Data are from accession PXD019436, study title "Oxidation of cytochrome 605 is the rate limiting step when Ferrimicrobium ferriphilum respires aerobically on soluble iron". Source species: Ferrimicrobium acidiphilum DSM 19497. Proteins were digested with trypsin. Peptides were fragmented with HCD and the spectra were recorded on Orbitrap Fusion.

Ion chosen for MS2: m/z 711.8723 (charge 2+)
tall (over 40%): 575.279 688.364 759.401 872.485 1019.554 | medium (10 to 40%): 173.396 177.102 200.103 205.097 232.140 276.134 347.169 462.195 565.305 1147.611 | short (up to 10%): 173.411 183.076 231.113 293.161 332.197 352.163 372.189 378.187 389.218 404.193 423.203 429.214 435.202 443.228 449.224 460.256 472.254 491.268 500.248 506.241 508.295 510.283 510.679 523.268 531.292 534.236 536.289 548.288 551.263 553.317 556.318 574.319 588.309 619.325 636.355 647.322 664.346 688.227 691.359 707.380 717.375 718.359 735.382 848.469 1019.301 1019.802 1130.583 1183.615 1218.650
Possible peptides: {"GFAQFLAILDDGR": "99%"}
Modifications: none
Calculated mass: 1421.7303 Da
Precursor mass error: -0.2 ppm
Intensity explained: 85%
Bond coverage: 10 of 12
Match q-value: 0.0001
Protein match: Acyl-CoA dehydrogenase (mmgC1, A0A0D8FYY9)
Location: 228-240
Species: Ferrimicrobium acidiphilum
Neutral mass: 1421.730 Da
Order not shown by the fragments: G1-F2, G12-R13
What each peak is:
mz,ion
759.401,y7
1019.554,y9
872.485,y8
688.364,y6
575.279,y5
462.195,y4
205.097,b2
276.134,b3
1147.611,y10
347.169,y3
177.102,a2
232.140,y2
565.305,y10-18^2
200.103,int. AQ
1218.650,y11
664.346,b6
735.382,b7
551.263,b5
404.193,b4
848.469,b8
647.322,b6-17
1130.583,y10-17
534.236,b5-17
389.218,int. QFL
523.268,a5
636.355,a6
460.256,int. AQFL
718.359,b7-17
717.375,b7-18
332.197,int. FLA
510.283,y9^2